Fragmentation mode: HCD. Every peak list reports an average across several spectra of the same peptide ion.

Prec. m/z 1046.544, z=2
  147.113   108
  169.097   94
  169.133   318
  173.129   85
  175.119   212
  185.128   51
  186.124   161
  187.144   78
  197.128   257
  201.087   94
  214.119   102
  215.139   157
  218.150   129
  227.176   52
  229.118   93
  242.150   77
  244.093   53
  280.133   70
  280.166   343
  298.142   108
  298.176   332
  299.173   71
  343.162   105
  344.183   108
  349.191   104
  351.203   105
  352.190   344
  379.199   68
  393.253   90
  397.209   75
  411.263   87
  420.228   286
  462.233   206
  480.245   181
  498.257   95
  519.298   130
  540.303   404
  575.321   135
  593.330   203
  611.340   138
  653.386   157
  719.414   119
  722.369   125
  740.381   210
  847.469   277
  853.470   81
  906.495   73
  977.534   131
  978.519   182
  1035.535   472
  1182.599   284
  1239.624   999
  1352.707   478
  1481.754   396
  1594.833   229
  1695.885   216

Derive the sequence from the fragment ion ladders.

The precursor, m/z 1046.544 with charge state 2+, has neutral mass 2091.073 Da.

y series, reading in from the C-terminus, initial value water plus a proton (19.018):
y1 147.113: +128.095 = K
y2 218.150: +71.037 = A
y3 349.191: +131.041 = M
y4 420.228: +71.037 = A
y5 519.298: +99.070 = V
y7 719.414: +200.116 = possibly L/I + S, or T + V (order not shown)
y? 847.469: +128.055 = possibly Q, or A + G (order not shown)
y? 978.519: +131.050 = M
y? 1035.535: +57.016 = G
y? 1182.599: +147.064 = F
y? 1239.624: +57.025 = G
y? 1352.707: +113.083 = L/I
y? 1481.754: +129.047 = E
y? 1594.833: +113.079 = L/I
y? 1695.885: +101.052 = T
Delta mass, final y ion to intact peptide (MH+): 396.20 = residues not identified by this step

b-ion ladder, read starting at the N-terminus, from a single proton (1.007):
b2 201.087: +200.080 = possibly A + E, or C + P (order not shown)
b3 298.142: +97.055 = P
b4 397.209: +99.067 = V
b5 498.257: +101.048 = T
b6 611.340: +113.083 = L/I
b7 740.381: +129.041 = E
b8 853.470: +113.089 = L/I

Result: <200.080>PVTLELGFGM<128.055><200.116>VAMAK, incomplete where a mass is shown. L stands for leucine or isoleucine, which have the same mass.

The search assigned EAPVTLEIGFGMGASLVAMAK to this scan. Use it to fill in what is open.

200.080 Da is EA, whose residues add up to 200.080.
128.055 Da is GA, whose residues add up to 128.059.
200.116 Da is SL, whose residues add up to 200.116.
The peptide's calculated mass is 2091.074 Da.

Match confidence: 99%
Ions assigned: {"147.113": "y1", "169.097": "internal AP", "169.133": "internal PV-CO", "187.144": "internal TL-CO", "197.128": "internal PV", "201.087": "b2", "215.139": "internal TL", "218.150": "y2", "280.133": "b3-H2O", "280.166": "internal PVT-H2O", "298.142": "b3", "298.176": "internal PVT", "344.183": "internal TLE", "349.191": "y3", "379.199": "b4-H2O", "397.209": "b4", "411.263": "internal PVTL", "420.228": "y4", "480.245": "b5-H2O", "498.257": "b5", "519.298": "y5", "540.303": "internal PVTLE", "593.330": "b6-H2O", "611.340": "b6", "653.386": "internal PVTLEI", "719.414": "y7", "722.369": "b7-H2O", "740.381": "b7", "847.469": "y9", "853.470": "b8", "978.519": "y10", "1035.535": "y11", "1182.599": "y12", "1239.624": "y13", "1352.707": "y14", "1481.754": "y15", "1594.833": "y16", "1695.885": "y17"}